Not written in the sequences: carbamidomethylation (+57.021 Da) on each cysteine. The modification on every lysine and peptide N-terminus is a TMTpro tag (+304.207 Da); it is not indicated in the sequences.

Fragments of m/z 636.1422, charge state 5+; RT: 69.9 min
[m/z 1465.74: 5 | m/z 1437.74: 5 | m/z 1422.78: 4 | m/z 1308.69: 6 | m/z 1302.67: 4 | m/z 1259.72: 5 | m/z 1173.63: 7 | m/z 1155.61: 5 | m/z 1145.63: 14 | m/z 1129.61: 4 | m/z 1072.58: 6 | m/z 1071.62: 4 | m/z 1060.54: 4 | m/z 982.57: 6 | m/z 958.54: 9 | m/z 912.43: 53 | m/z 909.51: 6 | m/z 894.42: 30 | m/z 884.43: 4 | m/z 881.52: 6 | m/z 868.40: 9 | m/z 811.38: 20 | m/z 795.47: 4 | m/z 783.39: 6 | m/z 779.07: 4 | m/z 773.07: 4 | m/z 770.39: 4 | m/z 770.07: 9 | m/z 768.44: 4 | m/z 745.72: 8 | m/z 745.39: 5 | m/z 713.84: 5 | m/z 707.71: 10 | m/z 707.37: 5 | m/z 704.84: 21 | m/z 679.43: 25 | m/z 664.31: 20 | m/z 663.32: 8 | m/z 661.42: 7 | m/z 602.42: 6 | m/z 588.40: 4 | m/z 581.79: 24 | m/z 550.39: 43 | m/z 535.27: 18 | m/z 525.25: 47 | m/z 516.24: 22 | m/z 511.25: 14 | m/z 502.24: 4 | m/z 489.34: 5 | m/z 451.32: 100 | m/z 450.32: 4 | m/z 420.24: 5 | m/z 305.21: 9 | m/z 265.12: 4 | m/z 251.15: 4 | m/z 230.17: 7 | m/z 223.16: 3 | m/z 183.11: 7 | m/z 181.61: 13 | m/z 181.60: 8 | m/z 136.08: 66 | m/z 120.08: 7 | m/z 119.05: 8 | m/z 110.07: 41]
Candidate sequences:
- DDEFTHLYTLIVRPDNTYEVK, 99%
Mods: only the fixed ones; Molecular formula: C132[13C]14H224N30[15N]4O44; Precursor mass error: +1.9 ppm; Explained intensity: 75%; Bond coverage: 16 of 20; Protein's organism: Mus musculus
Ions assigned:
| m/z | ion |
|---|---|
| 110.07 | imm. H |
| 120.08 | imm. F |
| 136.08 | imm. Y |
| 223.16 | HL-CO internal |
| 251.15 | HL internal |
| 265.12 | YT internal |
| 305.21 | tag ion |
| 420.24 | b1 |
| 451.32 | y1 |
| 516.24 | b6-H2O^2 |
| 525.25 | b6^2 |
| 535.27 | b2 |
| 550.39 | y2 |
| 581.79 | b7^2 |
| 661.42 | y3-H2O |
| 663.32 | b8^2 |
| 664.31 | b3 |
| 679.43 | y3 |
| 704.84 | b9-H2O^2 |
| 707.37 | b15^3 |
| 707.71 | b15^3 isotope |
| 713.84 | b9^2 |
| 745.39 | b16^3 |
| 745.72 | b16^3 isotope |
| 770.39 | b10^2 |
| 779.07 | b17^3 |
| 783.39 | a4 |
| 811.38 | b4 |
| 884.43 | a5 |
| 894.42 | b5-H2O |
| 912.43 | b5 |

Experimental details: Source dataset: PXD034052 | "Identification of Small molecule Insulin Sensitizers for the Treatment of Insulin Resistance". Taxonomy: Mus musculus. The sample: multiplex: pooled TMTpro-16plex channels of mixed experimental conditions. The proteins underwent trypsin digestion. The spectra come from Orbitrap Eclipse, and fragmentation was by HCD.